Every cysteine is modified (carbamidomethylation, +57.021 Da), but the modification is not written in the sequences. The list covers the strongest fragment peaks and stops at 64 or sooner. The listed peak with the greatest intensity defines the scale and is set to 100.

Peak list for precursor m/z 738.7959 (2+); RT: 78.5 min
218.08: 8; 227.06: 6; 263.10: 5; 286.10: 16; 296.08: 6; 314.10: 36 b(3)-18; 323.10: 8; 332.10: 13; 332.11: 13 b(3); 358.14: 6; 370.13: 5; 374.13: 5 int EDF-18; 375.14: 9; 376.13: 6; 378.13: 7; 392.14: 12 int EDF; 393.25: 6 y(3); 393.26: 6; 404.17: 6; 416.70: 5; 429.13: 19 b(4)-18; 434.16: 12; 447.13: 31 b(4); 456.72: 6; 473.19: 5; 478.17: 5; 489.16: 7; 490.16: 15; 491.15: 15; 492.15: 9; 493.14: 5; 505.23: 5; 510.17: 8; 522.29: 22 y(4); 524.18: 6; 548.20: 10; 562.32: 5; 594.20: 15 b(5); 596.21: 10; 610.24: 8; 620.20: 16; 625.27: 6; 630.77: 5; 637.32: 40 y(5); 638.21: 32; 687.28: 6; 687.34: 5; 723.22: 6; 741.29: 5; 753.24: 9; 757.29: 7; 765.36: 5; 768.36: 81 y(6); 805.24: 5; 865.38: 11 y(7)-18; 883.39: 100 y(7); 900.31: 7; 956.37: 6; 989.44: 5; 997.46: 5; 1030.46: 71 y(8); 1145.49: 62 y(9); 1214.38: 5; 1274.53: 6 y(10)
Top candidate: DSEDFDMDEFVK
How sure: near certain, 99%
Chemical formula: C63H89N13O26S
Precursor error: +0.7 ppm
Explained intensity: 59%
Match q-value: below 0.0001
Species: Schizosaccharomyces pombe
Stretches of unproven order: D1-S2, F10-K12

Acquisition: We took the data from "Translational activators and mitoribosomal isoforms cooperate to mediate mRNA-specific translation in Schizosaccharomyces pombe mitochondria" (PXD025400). The origin of the sample is Schizosaccharomyces pombe 927. The study identifies translational activators (Cbp7, Cbp8) and partners controlling Cytb and Cox1 synthesis in fission yeast mitochondria. cMyc-tagged Cbp7, Mrh5 and Ppr4 were immunoprecipitated from mitochondrial extracts, with an untagged wild type as control, and co-purifying proteins were identified by LC-MS/MS. Recorded for this sample: material: mitochondria; extract: anti-cMyc immunoprecipitate. Digested with trypsin. The experiment used timsTOF Pro as its mass spectrometer.